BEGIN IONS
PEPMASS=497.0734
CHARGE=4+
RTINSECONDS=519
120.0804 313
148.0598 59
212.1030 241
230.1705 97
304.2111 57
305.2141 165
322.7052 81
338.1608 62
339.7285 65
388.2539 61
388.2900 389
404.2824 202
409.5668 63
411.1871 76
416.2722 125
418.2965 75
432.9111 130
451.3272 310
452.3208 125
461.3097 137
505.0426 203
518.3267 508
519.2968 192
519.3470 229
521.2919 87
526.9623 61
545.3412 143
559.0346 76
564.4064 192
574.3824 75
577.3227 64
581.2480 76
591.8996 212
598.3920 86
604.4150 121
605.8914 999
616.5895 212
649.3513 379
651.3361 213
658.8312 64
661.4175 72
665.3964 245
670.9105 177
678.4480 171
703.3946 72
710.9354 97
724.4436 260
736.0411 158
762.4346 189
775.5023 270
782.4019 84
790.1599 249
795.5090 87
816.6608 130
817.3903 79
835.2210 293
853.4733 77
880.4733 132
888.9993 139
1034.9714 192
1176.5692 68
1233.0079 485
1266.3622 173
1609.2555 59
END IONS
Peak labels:
- F immonium, 120.0804
- cleaved tag, 305.2141
- y3²⁺, 339.7285
- y4²⁺, 388.2539
- b1, 404.2824
- y1, 451.3272
- b2, 518.3267
- y2, 564.4064
- b5²⁺, 605.8914
- y3-NH3, 661.4175
- b3, 665.3964
- y3, 678.4480
- y4, 775.5023
Putative peptide: [TMTpro]-VNFLK[TMTpro]PNLK[TMTpro]
Estimated confidence: 99%
Modifications: a TMTpro tag on the N-terminus, a TMTpro tag on K5 and a TMTpro tag on K9; Calculated monoisotopic mass: 1984.2655 Da; Error: -0.5 ppm; Intensity explained: 33%; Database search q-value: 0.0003; Protein match: Phosphatidylinositide phosphatase SAC2 (INPP5F, Q9Y2H2); Residues: 813-821

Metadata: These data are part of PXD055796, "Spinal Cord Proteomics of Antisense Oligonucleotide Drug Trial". This sample is of Homo sapiens origin. Sample conditions: run type: fraction series; material: spinal cord tissue; extract: high-pH reversed-phase peptide fraction; fraction: 62. Proteins were digested with trypsin. The mass spectrometer used was Orbitrap Astral, with HCD as the fragmentation method.